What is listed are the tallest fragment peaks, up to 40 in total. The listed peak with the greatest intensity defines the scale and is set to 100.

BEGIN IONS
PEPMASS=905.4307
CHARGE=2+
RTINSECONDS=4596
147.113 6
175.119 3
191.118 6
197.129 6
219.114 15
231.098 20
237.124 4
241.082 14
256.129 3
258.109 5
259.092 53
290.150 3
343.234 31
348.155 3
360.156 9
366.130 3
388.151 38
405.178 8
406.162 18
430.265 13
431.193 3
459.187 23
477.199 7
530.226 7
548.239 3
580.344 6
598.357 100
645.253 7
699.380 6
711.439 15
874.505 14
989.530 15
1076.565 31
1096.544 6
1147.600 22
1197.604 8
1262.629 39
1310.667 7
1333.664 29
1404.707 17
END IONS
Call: EEFAADASDYLPASPVK
Confidence in the match: high, 99%
Could also be: n/a
PTMs: none
Chemical formula: C81H120N18O29
Mass error: -0.0 ppm
Bond coverage: 13 of 16
Neutral mass: 1808.847 Da
Stretches of unproven order: P12-A13, P15-V16
Peak labels: 147.113 (y1); 343.234 (y3); 430.265 (y4); 598.357 (y6); 711.439 (y7); 874.505 (y8); 989.530 (y9); 1076.565 (y10); 1147.600 (y11); 1262.629 (y12); 1333.664 (y13); 1404.707 (y14); 259.092 (b2); 406.162 (b3); 477.199 (b4); 548.239 (b5); 580.344 (y6-H2O); 241.082 (b2-H2O); 388.151 (b3-H2O); 459.187 (b4-H2O); 530.226 (b5-H2O); 645.253 (b6-H2O); 231.098 (a2); 191.118 (internal FA-CO); 197.129 (internal PV); 219.114 (internal FA); 256.129 (internal PAS); 258.109 (internal AAD); 290.150 (internal FAA); 348.155 (internal EFA); 366.130 (internal SDY); 405.178 (internal FAAD)

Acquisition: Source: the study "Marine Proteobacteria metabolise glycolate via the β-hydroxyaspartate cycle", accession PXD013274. Sample: Paracoccus denitrificans PD1222. Sample conditions: strain: PD1222; material: cells; time: mid-exponential phase; extract: SDS lysate, tryptic peptides (SP3). Digestion of the proteins employed trypsin. The mass spectrometer was Q Exactive.